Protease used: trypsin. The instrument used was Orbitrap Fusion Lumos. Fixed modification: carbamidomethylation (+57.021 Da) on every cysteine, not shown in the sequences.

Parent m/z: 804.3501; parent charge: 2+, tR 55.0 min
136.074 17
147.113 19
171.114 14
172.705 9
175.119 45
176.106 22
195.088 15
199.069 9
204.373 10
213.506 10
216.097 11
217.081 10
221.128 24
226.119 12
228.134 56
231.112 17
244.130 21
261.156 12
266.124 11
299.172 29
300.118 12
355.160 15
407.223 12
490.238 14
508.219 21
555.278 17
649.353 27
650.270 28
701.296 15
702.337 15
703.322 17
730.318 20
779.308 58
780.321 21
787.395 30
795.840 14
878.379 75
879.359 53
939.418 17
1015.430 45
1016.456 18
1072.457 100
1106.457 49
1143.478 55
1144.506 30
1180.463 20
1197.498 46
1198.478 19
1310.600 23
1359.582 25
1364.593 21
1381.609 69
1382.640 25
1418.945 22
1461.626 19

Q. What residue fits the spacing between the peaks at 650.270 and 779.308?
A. Gap: 129.038 | Match: glutamate (E) | Residue mass: 129.043

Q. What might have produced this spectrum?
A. FTDTAGHVECWER
Estimated probability: 99%

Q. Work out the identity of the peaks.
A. 1072.457 [y8]; 878.379 [y6]; 779.308 [y5]; 1143.478 [y9]; 1015.430 [y7]; 175.119 [y1]; 650.270 [y4]; 1359.582 [y11]; 221.128 [a2]; 508.219 [y7^2]; 730.318 [b7]; 231.112 [b2-H2O]; 490.238 [y3]; 795.840 [precursor-NH3^2]; 266.124 [int. AGH]

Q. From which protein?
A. Isopropylmalate dehydrogenase-like domain-containing protein (g.25621, A0A1B6FY74, Cuerna arida), residues 26 to 38.